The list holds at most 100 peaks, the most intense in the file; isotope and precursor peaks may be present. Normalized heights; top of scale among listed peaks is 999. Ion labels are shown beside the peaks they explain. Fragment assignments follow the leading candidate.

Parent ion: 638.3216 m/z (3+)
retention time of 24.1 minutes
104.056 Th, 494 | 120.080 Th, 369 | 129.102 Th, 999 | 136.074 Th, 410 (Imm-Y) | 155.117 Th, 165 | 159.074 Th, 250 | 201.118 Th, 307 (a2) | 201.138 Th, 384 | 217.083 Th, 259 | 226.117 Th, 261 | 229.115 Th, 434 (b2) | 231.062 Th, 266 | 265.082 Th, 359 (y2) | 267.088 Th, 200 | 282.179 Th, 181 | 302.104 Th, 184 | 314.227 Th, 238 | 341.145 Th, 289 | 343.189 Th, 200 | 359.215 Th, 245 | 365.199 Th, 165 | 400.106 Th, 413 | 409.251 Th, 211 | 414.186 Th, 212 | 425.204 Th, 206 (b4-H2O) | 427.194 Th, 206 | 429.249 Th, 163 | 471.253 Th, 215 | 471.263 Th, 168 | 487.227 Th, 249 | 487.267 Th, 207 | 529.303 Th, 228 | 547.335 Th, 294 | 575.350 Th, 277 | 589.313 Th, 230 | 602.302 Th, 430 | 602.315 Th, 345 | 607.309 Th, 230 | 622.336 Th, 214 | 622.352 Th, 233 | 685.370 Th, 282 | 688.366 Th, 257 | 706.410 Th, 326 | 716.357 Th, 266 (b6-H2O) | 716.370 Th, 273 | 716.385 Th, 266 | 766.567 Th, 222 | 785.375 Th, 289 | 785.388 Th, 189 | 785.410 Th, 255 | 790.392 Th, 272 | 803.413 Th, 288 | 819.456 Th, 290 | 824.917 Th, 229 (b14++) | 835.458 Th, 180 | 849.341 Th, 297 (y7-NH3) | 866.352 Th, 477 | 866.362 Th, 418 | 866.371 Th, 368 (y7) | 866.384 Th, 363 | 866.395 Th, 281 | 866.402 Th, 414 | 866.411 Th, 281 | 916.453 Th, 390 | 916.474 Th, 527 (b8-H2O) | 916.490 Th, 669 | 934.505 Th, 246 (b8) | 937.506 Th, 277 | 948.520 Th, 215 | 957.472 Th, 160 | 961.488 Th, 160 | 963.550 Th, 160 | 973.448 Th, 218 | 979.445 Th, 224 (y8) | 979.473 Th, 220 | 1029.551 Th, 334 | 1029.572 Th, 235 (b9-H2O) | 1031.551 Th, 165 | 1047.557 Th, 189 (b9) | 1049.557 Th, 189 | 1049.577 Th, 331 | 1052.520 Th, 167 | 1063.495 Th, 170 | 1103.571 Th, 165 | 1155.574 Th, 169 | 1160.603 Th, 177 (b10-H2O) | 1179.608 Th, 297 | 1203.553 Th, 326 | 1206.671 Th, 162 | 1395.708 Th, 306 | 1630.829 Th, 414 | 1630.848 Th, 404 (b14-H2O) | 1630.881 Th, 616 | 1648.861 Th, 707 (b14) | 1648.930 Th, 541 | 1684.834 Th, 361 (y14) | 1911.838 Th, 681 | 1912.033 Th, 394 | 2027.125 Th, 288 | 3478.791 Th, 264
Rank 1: EVVDKYSLIMKVQDMD (0.90)
PTMs: none
Calculated mass: 1911.9322 Da
Precursor error: +5.6 ppm
Bonds covered: 4 of 15
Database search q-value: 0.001
Precursor neutral mass: 1911.943 Da
Residues the ladder does not order: E1-V2, V3-L8, M10-D14, M15-D16

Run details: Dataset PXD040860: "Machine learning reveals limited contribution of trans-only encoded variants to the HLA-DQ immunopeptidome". Material from Homo sapiens was analysed. HLA-DQ affinity purification with SPVL3 antibody from cell pellets, acid elution, offline C18 RP-HPLC fractionation at pH 2 (2-min fractions), with iRT peptides added; nanoLC C18 gradient, TripleTOF 5600, positive mode IDA with CID. Experimental condition: run type: fraction series; strain: IHW09090; material: HLA-homozygous B lymphoblastoid cells; medium: RPMI with 15% fetal bovine serum and sodium pyruvate; extract: HLA-DQ-bound peptides (SPVL3 antibody affinity eluate); fraction: RP-HPLC fraction 22. Peptides analyzed as is, no protease digest. The instrument in this experiment was TripleTOF 5600.